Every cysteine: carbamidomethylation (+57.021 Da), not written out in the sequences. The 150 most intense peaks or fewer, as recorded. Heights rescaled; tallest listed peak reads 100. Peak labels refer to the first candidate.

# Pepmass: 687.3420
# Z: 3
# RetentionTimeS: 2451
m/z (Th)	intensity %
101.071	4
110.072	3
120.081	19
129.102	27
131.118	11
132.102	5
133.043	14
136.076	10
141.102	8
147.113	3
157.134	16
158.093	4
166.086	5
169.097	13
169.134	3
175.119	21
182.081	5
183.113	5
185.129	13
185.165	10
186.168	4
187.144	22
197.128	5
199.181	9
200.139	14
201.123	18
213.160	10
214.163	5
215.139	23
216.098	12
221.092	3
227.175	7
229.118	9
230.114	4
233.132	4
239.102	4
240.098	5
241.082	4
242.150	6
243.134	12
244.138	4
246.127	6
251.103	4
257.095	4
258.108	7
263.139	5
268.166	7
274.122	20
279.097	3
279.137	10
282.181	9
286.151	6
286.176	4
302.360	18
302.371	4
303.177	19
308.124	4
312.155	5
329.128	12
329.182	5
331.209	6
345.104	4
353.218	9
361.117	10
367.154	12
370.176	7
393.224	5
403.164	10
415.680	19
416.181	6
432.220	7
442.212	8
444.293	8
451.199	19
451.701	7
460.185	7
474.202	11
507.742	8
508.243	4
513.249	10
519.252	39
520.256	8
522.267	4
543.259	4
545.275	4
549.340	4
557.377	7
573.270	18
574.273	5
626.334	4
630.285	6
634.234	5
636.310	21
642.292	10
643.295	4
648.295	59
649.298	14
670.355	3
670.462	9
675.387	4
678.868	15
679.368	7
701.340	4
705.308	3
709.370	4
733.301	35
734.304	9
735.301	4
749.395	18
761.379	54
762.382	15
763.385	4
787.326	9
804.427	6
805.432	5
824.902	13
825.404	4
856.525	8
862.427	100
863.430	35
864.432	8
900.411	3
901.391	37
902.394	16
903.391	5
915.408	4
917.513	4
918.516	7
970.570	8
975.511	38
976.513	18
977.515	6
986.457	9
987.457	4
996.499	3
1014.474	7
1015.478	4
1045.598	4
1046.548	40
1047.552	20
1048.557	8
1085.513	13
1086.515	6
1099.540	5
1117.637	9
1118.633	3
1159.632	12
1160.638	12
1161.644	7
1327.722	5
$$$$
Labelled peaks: 101.071 [imm Q], 133.043 [imm C(cam)], 141.102 [int PA-CO], 157.134 [int AL-CO], 158.093 [y1-NH3], 169.097 [int PA], 175.119 [y1], 185.129 [int AL], 187.144 [int IT-CO], 197.128 [int IT-H2O], 215.139 [int IT], 230.114 [int EQ-CO], 240.098 [int EQ-H2O], 243.134 [int IE], 244.138 [int IE iso1], 246.127 [a2], 258.108 [int EQ], 268.166 [int AIT-H2O], 274.122 [b2], 282.181 [int PAL], 286.151 [y2-NH3], 286.176 [int AIT], 303.177 [y2], 329.128 [int CPA], 353.218 [int PALA], 361.117 [int CEA], 403.164 [b3], 432.220 [y3], 442.212 [int CPAL], 460.185 [int CEAV], 474.202 [b4], 519.252 [y4], 520.256 [y4 iso1], 545.275 [a5], 573.270 [b5], 574.273 [b5 iso1], 630.285 [y5-H2O], 648.295 [y5], 649.298 [y5 iso1], 705.308 [a6], 733.301 [b6], 734.304 [b6 iso1], 735.301 [b6 iso2], 761.379 [y6], 762.382 [y6 iso1], 763.385 [y6 iso2], 862.427 [y7], 863.430 [y7 iso1], 864.432 [y7 iso2], 901.391 [b8], 902.394 [b8 iso1], 903.391 [b8 iso2], 975.511 [y8], 976.513 [y8 iso1], 977.515 [y8 iso2], 1014.474 [b9], 1015.478 [b9 iso1], 1046.548 [y9], 1047.552 [y9 iso1], 1048.557 [y9 iso2], 1085.513 [b10], 1086.515 [b10 iso1], 1159.632 [y10], 1160.638 [y10 iso1], 1161.644 [y10 iso2], 1327.722 [y12]
Possible identities:
* LCEAVCPALAITIESEQR: 99%
Formula: C86H146N24O30S2
Precursor mass error: -1.8 ppm
Matched intensity: 61%
Cleavages seen: 15 of 17

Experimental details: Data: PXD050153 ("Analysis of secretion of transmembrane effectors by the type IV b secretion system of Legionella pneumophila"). Species sampled: Legionella pneumophila. The proteins were cleaved with trypsin. Mass spectrometer: Q Exactive. Fragmentation method: HCD.